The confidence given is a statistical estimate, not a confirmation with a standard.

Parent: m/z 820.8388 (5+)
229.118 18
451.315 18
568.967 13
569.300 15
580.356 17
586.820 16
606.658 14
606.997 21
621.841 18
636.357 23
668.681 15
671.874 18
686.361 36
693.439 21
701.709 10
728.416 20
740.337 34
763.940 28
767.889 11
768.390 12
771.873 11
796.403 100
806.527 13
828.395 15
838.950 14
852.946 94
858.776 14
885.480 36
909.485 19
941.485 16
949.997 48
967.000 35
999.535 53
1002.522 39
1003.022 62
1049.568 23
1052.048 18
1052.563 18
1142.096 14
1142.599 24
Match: [iTRAQ8plex]-YLQPHEAVEYGLIDAVVENEALAVK[iTRAQ8plex]PSFM[Oxidation]SR - 0.99
Modifications: an iTRAQ 8-plex tag on the N-terminus, an iTRAQ 8-plex tag on K25 and oxidation on M29
Chemical formula: C171[13C]14H291N45[15N]2O55S
Monoisotopic mass: 4099.1550 Da
Cleavages seen: 17 of 30
Protein: ATP-dependent Clp protease proteolytic subunit (PTTT1_LOCUS45528, A0A8J9TC99)
Protein positions: 168-198
Species: Phaeodactylum tricornutum
Measured neutral mass: 4099.158 Da
Residues whose order the peaks leave open: Y1-V8, N19-E20, P26-R31
Peak labels: 229.12 -> int(VE), 586.82 -> y7++, 621.84 -> b8++, 636.36 -> y8++, 671.87 -> y9++, 686.36 -> b9++, 728.42 -> y10++, 740.34 -> y6, 763.94 -> y11++, 767.89 -> b10++, 768.39 -> b10++ isotope, 796.40 -> b11++, 852.95 -> b12++, 885.48 -> y13++, 909.49 -> b13++, 941.49 -> y14-NH3++, 950.00 -> y14++, 967.00 -> b14++, 999.54 -> y15++, 1002.52 -> b15++, 1003.02 -> b15++ isotope, 1052.05 -> b16++, 1142.10 -> y18++, 1142.60 -> y18++ isotope

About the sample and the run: Sample from Phaeodactylum tricornutum. Conditions of this sample: material: cells. The protease here was trypsin. Source instrument: LTQ Orbitrap Velos.